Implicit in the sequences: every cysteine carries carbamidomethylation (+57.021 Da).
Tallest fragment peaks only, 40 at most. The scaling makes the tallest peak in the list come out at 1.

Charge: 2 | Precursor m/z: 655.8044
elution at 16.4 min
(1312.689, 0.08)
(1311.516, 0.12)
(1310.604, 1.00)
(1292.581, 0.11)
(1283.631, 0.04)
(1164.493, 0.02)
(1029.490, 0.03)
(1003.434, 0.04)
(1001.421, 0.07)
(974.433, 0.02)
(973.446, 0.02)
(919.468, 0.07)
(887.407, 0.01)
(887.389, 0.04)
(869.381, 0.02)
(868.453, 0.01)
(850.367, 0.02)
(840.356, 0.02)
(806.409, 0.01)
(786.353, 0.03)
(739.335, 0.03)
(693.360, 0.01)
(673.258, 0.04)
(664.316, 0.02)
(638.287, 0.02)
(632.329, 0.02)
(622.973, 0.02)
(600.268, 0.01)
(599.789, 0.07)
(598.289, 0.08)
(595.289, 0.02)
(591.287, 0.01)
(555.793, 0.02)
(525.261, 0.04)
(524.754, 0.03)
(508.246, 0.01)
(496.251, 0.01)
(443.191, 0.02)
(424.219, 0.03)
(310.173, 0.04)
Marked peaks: no assignments
Candidates: none found
Measured neutral mass: 1309.594 Da

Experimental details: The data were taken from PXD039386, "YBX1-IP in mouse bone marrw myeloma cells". The sample was taken from Mus musculus. Recorded for this sample: material: bone marrow myeloma cells; treatment: immunoprecipitation with anti-YBX1 antibody; extract: YBX1 immunoprecipitate, in-gel trypsin digest. Protein cleavage by trypsin. Spectra were acquired by CID fragmentation; the instrument was Q Exactive HF.